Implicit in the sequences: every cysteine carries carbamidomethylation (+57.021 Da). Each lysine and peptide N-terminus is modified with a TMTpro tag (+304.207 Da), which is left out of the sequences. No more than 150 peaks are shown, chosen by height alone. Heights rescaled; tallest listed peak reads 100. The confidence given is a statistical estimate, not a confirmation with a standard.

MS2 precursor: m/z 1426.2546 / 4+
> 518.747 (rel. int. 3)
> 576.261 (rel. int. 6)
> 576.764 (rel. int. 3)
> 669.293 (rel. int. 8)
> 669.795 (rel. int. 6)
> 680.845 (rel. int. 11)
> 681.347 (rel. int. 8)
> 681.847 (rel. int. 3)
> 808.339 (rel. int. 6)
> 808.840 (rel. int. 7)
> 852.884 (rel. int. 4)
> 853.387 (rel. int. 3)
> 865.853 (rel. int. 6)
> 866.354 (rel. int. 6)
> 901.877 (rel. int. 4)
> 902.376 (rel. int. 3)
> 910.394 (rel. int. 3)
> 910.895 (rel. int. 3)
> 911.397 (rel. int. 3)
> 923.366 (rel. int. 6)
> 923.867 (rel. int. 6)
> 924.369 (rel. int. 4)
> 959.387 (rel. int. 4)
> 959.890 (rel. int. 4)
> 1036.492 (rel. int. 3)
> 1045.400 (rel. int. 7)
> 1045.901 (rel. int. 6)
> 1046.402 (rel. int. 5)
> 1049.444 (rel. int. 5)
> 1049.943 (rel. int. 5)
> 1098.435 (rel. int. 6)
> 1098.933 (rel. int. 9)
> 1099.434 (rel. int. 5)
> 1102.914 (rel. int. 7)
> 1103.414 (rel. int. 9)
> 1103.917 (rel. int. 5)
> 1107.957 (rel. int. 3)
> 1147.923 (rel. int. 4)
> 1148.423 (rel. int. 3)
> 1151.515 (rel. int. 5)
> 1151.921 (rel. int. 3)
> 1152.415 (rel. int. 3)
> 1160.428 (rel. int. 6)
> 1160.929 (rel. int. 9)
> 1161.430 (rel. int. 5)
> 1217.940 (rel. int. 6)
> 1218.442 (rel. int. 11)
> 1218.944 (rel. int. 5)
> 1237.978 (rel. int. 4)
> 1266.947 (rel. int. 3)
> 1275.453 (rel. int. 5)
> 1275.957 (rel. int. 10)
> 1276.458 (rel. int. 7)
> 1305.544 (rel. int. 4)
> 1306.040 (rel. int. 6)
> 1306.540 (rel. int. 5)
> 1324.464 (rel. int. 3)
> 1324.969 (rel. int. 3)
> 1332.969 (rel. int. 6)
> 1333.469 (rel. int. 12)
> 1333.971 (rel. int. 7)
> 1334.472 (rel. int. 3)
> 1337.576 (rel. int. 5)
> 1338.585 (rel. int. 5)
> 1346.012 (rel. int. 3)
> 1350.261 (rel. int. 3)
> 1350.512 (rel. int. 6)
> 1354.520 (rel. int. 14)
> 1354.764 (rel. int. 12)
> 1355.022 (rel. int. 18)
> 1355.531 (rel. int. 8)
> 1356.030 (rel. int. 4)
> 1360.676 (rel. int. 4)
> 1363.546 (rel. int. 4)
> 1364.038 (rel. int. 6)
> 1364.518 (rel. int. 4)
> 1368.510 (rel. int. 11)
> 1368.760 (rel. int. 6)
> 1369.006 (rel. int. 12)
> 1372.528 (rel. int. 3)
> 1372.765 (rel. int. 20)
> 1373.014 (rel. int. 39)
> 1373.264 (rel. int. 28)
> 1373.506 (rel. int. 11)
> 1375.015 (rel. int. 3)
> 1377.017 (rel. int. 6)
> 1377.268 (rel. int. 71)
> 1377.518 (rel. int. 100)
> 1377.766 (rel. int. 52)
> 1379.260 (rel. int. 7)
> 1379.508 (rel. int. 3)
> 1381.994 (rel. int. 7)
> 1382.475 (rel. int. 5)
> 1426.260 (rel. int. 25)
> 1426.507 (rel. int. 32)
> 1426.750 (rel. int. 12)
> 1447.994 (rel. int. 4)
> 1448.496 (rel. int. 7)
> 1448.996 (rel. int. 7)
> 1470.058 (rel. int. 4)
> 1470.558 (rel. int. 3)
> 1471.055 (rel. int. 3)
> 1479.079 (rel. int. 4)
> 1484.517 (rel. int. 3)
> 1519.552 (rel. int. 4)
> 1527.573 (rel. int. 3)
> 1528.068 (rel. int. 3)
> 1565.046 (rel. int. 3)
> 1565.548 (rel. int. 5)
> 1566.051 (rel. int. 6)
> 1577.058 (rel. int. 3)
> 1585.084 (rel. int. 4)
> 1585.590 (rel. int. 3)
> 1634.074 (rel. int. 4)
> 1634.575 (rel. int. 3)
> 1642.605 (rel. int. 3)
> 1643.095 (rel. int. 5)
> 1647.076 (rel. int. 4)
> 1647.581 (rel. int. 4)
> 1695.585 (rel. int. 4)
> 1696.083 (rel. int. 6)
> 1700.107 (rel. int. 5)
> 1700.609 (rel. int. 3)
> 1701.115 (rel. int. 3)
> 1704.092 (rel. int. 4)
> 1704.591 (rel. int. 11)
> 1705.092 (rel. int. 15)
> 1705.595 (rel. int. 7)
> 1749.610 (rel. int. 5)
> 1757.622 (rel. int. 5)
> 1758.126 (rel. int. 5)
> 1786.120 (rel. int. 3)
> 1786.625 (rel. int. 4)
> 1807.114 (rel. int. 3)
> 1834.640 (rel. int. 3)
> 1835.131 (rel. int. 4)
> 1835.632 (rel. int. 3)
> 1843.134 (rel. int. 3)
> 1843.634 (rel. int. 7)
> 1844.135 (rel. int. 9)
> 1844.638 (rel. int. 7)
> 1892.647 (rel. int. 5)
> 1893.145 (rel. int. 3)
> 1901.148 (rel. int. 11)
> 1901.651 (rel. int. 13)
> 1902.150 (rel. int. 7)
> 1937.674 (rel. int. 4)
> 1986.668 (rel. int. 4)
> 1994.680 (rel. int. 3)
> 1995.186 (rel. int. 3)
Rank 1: HNNNHDDADYDDDEDDDDDDDDAYYDYDDCS[Phospho]DYS[Phospho]NDEYRK selected as M+2 (fairly high)
Modified residues: phosphorylation on S31 and phosphorylation on S34 | Calculated monoisotopic mass: 5698.9891 Da | Share of listed intensity explained: 38% | Bonds covered: 16 of 39 | Measured neutral mass: 5700.989 Da (M+2 peak) | Order taken from the database: H1-D6, A8-D9, Y10-D11, E14-D15, A23-Y24, Y25-D26, Y27-D28, D29-K40
Identified fragments: {"518.75": "b6^2", "576.26": "b7^2", "576.76": "b7^2 iso1", "669.29": "b9^2", "669.80": "b9^2 iso1", "680.85": "y8-98^2", "681.35": "y8-98^2 iso1", "681.85": "y8-98^2 iso2", "808.34": "b11^2", "808.84": "b11^2 iso1", "865.85": "b12^2", "866.35": "b12^2 iso1", "901.88": "y11-98^2", "902.38": "y11-98^2 iso1", "923.37": "b13^2", "923.87": "b13^2 iso1", "924.37": "b13^2 iso2", "959.39": "y12-98^2", "959.89": "y12-98^2 iso1", "1036.49": "b6", "1045.40": "b15^2", "1045.90": "b15^2 iso1", "1046.40": "b15^2 iso2", "1098.44": "y14-98^2", "1098.93": "y14-98^2 iso1", "1099.43": "y14-98^2 iso2", "1102.91": "b16^2", "1103.41": "b16^2 iso1", "1103.92": "b16^2 iso2", "1151.52": "b7", "1151.92": "b17-17^2", "1152.42": "b17-17^2 iso1", "1160.43": "b17^2", "1160.93": "b17^2 iso1", "1161.43": "b17^2 iso2", "1217.94": "b18^2", "1218.44": "b18^2 iso1", "1218.94": "b18^2 iso2", "1266.95": "b19-17^2", "1275.45": "b19^2", "1275.96": "b19^2 iso1", "1276.46": "b19^2 iso2", "1324.46": "b20-17^2", "1324.97": "b20-17^2 iso1", "1332.97": "b20^2", "1333.47": "b20^2 iso1", "1333.97": "b20^2 iso2", "1334.47": "b20^2 iso3", "1337.58": "b9", "1338.59": "b9 iso1", "1354.52": "y18-98^2", "1355.02": "y18-98^2 iso1", "1355.53": "y18-98^2 iso2", "1356.03": "y18-98^2 iso3", "1360.68": "y8-98", "1447.99": "b22^2", "1448.50": "b22^2 iso1", "1449.00": "b22^2 iso2", "1565.05": "b24^2", "1565.55": "b24^2 iso1", "1566.05": "b24^2 iso2", "1695.59": "b26-17^2", "1696.08": "b26-17^2 iso1", "1704.09": "b26^2", "1704.59": "b26^2 iso1", "1705.09": "b26^2 iso2", "1705.60": "b26^2 iso3", "1843.13": "b28^2", "1843.63": "b28^2 iso1", "1844.14": "b28^2 iso2", "1844.64": "b28^2 iso3"}

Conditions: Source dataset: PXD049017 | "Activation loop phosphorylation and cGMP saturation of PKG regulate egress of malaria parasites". The sample was prepared from Plasmodium falciparum 3D7. Protein digestion was performed with trypsin. Fragmentation was carried out by CID, with Orbitrap Eclipse as the instrument.